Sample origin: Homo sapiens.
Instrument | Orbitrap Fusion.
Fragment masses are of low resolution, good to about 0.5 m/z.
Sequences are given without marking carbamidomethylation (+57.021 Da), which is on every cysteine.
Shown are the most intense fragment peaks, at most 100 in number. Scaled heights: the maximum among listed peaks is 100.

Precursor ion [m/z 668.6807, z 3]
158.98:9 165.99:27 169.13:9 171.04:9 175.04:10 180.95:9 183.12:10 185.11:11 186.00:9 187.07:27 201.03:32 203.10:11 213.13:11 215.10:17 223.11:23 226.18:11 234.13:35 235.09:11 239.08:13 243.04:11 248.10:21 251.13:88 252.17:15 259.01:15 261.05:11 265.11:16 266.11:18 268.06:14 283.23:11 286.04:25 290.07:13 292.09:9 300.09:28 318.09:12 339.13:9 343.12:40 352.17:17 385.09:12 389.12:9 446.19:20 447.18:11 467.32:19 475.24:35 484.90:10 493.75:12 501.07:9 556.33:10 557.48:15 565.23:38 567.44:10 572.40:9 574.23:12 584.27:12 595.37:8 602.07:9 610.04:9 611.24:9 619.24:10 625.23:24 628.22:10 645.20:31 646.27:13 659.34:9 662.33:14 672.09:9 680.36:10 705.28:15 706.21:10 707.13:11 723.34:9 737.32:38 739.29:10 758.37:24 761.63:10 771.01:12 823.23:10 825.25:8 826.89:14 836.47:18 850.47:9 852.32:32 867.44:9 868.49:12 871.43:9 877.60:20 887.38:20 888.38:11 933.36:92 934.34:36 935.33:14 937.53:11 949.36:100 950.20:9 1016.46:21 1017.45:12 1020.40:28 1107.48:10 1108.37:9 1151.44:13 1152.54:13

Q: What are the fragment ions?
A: 283.23 -> y2; 446.19 -> y3; 574.23 -> y4; 645.20 -> y5; 758.37 -> y6; 887.38 -> y7; 1016.46 -> y8; 1152.54 -> y9; 826.89 -> y13(2+); 877.60 -> y14(2+); 251.13 -> b2; 352.17 -> b3; 723.34 -> b6; 852.32 -> b7; 680.36 -> b11(2+); 265.11 -> y2-18; 266.11 -> y2-17; 628.22 -> y5-17; 705.28 -> b6-18; 223.11 -> a2; 646.27 -> y5 M+1; 888.38 -> y7 M+1; 1017.45 -> y8 M+1

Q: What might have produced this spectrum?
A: LHTLEEEK(+8.01)EELAQYQK(+8.01) (secure)

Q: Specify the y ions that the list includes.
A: y2, y3, y4, y5, y6, y7, y8, y9, y13 and y14.